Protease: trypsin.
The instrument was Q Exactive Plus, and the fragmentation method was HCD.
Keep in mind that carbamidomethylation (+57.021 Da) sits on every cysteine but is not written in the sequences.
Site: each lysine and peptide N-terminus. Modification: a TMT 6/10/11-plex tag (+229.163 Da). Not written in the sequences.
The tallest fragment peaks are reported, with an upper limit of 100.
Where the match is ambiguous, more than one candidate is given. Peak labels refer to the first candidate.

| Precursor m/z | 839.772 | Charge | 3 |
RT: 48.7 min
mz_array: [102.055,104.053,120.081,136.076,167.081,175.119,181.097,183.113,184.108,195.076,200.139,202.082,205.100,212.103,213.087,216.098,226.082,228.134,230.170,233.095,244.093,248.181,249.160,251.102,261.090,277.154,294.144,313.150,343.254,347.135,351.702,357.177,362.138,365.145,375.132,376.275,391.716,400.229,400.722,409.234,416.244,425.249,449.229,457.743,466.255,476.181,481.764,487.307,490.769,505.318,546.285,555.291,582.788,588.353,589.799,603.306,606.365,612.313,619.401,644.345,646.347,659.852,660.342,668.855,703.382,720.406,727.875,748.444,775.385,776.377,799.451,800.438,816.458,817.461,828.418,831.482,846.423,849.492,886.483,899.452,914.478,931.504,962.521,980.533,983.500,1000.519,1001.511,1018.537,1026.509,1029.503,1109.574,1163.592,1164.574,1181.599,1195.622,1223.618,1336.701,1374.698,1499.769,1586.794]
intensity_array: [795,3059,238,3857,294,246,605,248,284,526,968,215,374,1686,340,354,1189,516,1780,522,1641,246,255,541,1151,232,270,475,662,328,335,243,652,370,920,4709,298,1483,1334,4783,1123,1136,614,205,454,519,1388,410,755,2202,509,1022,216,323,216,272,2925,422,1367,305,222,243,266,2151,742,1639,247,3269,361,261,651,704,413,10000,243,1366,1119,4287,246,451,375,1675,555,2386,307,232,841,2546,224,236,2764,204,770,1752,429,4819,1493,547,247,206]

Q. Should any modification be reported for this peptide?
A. Negative.

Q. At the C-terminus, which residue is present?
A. That is lysine (K).

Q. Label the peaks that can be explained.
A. y5 (817.461), b8 (1223.618), y5^2 (409.234), y1 (376.275), b5 (849.492), imm. Y (136.076), b4 (748.444), imm. M (104.053), y3 (606.365), b7 (1109.574), y7 (1018.537), b6 (980.533), y2 (505.318), intact tag (230.170), y8 (1181.599), NP internal (212.103), y6 (931.504), EN internal (244.093), y4 (720.406), b9 (1336.701), y5-18^2 (400.229), b3 (619.401), b5-18 (831.482), y5-17^2 (400.722), EN-18 internal (226.082), ME internal (261.090), NI-28 internal (200.139), MEN internal (375.132), y7-17 (1001.511), imm. E (102.055), y8-17 (1164.574), y4-17 (703.382), y5-17 (800.438), b1 (343.254), ETM internal (362.138), y5-18 (799.451), b6-18 (962.521), YS internal (251.102), TM internal (233.095), TMEN internal (476.181), NI internal (228.134), PNT internal (313.150), y6^2 (466.255), a8 (1195.622), y2-18 (487.307), y6-17 (914.478), TM-28 internal (205.100), YSN internal (365.145), NT internal (216.098), y4-18^2 (351.702), YSN-18 internal (347.135), y3-18 (588.353), NP-28 internal (184.108), YL-28 internal (249.160), b10 (1499.769), ENI internal (357.177), YL internal (277.154), y7-18 (1000.519), y8-17^2 (582.788), SN internal (202.082), b11 (1586.794), y6-17^2 (457.743), y8-18 (1163.592)

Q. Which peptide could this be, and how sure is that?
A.
#1 LYLETMENIYSNPNTEK | 0.99

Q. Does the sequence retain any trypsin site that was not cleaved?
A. Zero missed sites.

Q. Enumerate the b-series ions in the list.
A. b1, b3, b4, b5, b6, b7, b8, b9, b10 and b11.